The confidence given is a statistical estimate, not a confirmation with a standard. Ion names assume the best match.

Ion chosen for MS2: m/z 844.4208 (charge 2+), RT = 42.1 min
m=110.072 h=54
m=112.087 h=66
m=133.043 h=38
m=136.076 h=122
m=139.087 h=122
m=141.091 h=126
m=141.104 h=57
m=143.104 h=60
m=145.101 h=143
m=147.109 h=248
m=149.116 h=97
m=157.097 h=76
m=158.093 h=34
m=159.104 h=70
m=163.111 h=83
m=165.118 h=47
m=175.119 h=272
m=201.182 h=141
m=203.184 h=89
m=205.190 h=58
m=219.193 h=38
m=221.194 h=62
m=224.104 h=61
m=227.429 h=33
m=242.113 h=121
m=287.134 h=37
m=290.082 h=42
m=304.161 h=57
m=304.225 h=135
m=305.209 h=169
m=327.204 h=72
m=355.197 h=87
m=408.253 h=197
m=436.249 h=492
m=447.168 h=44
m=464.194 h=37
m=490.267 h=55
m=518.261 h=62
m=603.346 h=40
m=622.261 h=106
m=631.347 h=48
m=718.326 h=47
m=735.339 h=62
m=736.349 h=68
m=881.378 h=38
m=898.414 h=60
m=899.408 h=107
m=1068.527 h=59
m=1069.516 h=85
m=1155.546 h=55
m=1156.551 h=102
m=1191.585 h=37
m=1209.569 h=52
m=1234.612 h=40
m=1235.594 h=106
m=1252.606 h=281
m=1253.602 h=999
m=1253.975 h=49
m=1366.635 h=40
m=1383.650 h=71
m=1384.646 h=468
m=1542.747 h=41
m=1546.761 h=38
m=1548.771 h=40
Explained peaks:
y(1): 175.119
y(2): 304.161
y(3): 464.194
y(5): 622.261
y(6): 735.339
y(7): 898.414
y(9): 1068.527
y(10): 1155.546
y(11): 1252.606
b(1): 436.249
y(1)-NH3: 158.093
y(2)-NH3: 287.134
y(3)-NH3: 447.168
y(6)-NH3: 718.326
y(7)-NH3: 881.378
y(11)-H2O: 1234.612
y(11)-NH3: 1235.594
a(1): 408.253
internal PSG-H2O: 224.104
internal PSG: 242.113
internal PSGL: 355.197
internal PSGLY: 518.261
internal PSGLYL: 631.347
imm R-NH3: 112.087
imm C(cam): 133.043
imm Y: 136.076
Peptide call: [iTRAQ8plex]-MPSGLYLGTC[Carbamidomethyl]ER
Conf.: very strong, 99%
Other possibilities: none
Mods: an iTRAQ 8-plex tag on the N-terminus and carbamidomethylation on C10
Chemical formula: C65[13C]7H118N19[15N]O22S2
Bond coverage: 9 of 11
Neutral mass: 1686.827 Da
Order not shown by the fragments: G4-L5, G8-T9

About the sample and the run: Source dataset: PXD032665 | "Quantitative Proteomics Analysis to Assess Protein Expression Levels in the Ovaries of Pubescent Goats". Sampled organism(s): Capra hircus. The sample was digested using trypsin. The mass spectrometer was Q Exactive HF.